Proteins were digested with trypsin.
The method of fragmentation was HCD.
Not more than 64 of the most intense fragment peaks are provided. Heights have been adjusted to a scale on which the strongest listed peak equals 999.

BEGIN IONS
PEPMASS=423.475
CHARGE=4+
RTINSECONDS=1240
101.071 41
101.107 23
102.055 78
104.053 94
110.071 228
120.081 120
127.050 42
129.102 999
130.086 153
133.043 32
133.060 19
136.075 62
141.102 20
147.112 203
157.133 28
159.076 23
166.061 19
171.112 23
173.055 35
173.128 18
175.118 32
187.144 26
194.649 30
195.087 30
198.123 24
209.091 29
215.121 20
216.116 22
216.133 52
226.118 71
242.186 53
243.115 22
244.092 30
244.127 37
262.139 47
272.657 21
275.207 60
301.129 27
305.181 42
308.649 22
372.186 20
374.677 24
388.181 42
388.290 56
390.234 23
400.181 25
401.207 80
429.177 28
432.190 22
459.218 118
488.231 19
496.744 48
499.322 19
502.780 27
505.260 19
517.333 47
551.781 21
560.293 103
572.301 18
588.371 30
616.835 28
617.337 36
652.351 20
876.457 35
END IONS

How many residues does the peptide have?
The peptide has 15 residues.

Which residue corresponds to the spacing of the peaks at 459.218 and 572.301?
Spacing 113.083 -> leucine or isoleucine (L/I), residue mass 113.084.

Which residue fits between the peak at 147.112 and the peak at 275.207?
The residue matching the gap of 128.095 is lysine (K), residue mass 128.095.

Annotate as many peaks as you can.
147.112 -> y1, 275.207 -> y2, 388.290 -> y3, 194.649 -> y3++, 517.333 -> y4, 588.371 -> y5, 876.457 -> y7, 502.780 -> y8++, 560.293 -> y9++, 616.835 -> y10++, 652.351 -> y11++, 216.133 -> b2, 388.181 -> b4, 459.218 -> b5, 572.301 -> b6, 488.231 -> b9++, 129.102 -> y1-H2O, 130.086 -> y1-NH3, 499.322 -> y4-H2O, 551.781 -> y9-NH3++, 198.123 -> b2-H2O, 244.092 -> GDA internal, 372.186 -> KGDA internal, 101.071 -> imm(Q), 101.107 -> imm(K), 102.055 -> imm(E), 133.043 -> imm(C(cam)), 617.337 -> y10++ 13C

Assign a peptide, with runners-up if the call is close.
- SKGDALDKC(cam)QAELKK 99%

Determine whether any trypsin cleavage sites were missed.
3 skipped, after K2, K8 and K14.

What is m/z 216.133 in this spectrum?
m/z 216.133 corresponds to b2, i.e. the first 2 residues (SK), charge 1+.